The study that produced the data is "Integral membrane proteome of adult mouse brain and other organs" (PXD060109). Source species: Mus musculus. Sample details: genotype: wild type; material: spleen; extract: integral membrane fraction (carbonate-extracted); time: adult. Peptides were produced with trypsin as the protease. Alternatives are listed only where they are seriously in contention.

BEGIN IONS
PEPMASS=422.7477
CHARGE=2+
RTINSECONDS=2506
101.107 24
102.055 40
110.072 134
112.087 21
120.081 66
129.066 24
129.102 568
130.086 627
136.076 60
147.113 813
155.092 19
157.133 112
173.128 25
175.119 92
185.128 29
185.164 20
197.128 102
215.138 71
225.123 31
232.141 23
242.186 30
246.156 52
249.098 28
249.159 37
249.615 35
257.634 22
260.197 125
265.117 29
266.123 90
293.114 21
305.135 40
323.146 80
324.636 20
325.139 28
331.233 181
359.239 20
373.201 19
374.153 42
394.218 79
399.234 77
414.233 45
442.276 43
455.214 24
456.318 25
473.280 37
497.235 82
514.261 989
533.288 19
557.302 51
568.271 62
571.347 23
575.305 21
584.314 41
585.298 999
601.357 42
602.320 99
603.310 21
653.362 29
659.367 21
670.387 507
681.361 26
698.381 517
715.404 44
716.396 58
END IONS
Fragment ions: imm K (101.107), imm E (102.055), imm R-NH3 (112.087), y1-H2O (129.102), y1-NH3 (130.086), y1 (147.113), internal AL-CO (157.133), internal AL (185.128), y2-H2O (242.186), b4++ (257.634), y2 (260.197), y3 (331.233), b3 (399.234), p-NH3++ (414.233), b4-NH3 (497.235), b4 (514.261), a5 (557.302), b5-NH3 (568.271), y5 (575.305), b5 (585.298), a6 (670.387), b6-NH3 (681.361), b6 (698.381)
Candidates:
1. RLEDALK [very high, 99%]
Modified residues: none | Calculated monoisotopic mass: 843.4814 Da | Error: -0.7 ppm | Share of listed intensity explained: 77% | Bonds covered: 5 of 6 | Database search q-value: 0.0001 | Source protein: Transmembrane protein 214 (Tmem214, Q8BM55) | Protein positions: 110-116 | Neutral mass: 843.481 Da